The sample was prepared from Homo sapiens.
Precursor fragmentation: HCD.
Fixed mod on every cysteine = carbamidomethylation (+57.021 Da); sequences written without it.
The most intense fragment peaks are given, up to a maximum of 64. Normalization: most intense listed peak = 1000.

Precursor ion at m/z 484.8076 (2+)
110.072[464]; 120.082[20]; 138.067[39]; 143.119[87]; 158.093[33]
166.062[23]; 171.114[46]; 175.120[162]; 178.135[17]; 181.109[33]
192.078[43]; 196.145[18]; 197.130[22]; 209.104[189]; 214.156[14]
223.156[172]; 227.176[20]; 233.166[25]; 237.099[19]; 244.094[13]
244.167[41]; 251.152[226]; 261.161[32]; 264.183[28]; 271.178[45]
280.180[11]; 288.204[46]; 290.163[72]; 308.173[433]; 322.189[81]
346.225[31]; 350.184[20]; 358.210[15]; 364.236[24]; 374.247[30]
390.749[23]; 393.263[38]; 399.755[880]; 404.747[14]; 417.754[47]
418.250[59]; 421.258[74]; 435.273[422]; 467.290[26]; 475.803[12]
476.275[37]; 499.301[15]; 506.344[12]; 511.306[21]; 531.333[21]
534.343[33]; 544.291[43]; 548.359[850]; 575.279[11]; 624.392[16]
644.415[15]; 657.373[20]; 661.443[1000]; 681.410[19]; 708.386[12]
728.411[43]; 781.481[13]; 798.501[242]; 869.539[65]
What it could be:
1. VAHLLFLR | high, 99%
Modified residues: none
Precursor mass error: +4.0 ppm
Explained intensity: 90%
Backbone bonds with an ion: 7 of 7
From protein: Alpha-1-acid glycoprotein 2 (ORM2, P19652)
Location: 116-123
Protein's organism: Homo sapiens
Observed mass: 967.601 Da
Marked peaks: imm. H at 110.072 | imm. F at 120.082 | a2 at 143.119 | y1-NH3 at 158.093 | b2 at 171.114 | y1 at 175.120 | internal AH-CO at 181.109 | internal AH at 209.104 | internal HL-CO at 223.156 | internal LL at 227.176 | internal LF-CO at 233.166 | internal HL at 251.152 | internal LF at 261.161 | y2-NH3 at 271.178 | a3 at 280.180 | y2 at 288.204 | b3-H2O at 290.163 | b3 at 308.173 | internal AHL at 322.189 | internal HLL at 364.236 | internal LLF at 374.247 | a4 at 393.263 | y6++ at 399.755 | y3-NH3 at 418.250 | b4 at 421.258 | y3 at 435.273 | precursor-H2O++ at 475.803 | a5 at 506.344 | internal HLLF at 511.306 | y4-NH3 at 531.333 | b5 at 534.343 | y4 at 548.359 | y5-NH3 at 644.415 | y5 at 661.443 | b6 at 681.410 | y6-NH3 at 781.481 | y6 at 798.501 | y7 at 869.539